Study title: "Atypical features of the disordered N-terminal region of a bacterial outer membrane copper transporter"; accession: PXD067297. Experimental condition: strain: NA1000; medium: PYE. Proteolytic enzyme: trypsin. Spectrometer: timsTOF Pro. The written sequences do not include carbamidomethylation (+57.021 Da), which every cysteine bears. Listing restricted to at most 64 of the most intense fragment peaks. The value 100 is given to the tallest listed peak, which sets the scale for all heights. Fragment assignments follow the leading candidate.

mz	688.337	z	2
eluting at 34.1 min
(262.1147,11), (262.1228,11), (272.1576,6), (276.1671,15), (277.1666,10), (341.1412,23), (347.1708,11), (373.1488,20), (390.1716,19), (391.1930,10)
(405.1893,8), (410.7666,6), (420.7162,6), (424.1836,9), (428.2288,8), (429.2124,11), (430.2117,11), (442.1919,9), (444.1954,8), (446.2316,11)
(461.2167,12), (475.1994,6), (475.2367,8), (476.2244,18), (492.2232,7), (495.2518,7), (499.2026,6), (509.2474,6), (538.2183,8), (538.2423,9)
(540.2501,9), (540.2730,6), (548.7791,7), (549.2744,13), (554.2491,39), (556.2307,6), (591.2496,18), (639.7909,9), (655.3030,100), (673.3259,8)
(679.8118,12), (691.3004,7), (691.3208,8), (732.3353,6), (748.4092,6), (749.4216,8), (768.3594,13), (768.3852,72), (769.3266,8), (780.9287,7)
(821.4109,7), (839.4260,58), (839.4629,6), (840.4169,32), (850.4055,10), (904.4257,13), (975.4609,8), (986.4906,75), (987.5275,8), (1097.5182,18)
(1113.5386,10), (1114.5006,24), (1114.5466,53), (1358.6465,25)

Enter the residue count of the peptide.
Its length is 11 residues.

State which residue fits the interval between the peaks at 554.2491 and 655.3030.
The gap comes to 101.0539. The residue that fits is threonine (T), residue mass 101.0477.

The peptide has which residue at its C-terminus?
The residue is arginine (R).

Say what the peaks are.
276.1671: y2, 391.1930: y3, 554.2491: y4, 655.3030: y5, 768.3852: y6, 839.4260: y7, 986.4906: y8, 1114.5466: y9, 262.1147: b2, 390.1716: b3, 821.4109: y7-H2O, 1097.5182: y9-NH3, 548.7791: y9-H2O++, 549.2744: y9-NH3++, 373.1488: b3-NH3, 591.2496: b5-NH3, 679.8118: p-NH3++, 347.1708: QFA internal

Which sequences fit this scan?
FNQFALTYDTR
Match probability: 99%

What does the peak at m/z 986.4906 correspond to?
m/z 986.4906 is y8: the last 8 residues (FALTYDTR), charge 1+.

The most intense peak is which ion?
The peak at m/z 655.3030 is assigned to y5, which represents the last 5 residues (TYDTR), charge 1+.

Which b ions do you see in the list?
b2 and b3.

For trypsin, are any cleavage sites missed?
No missed sites.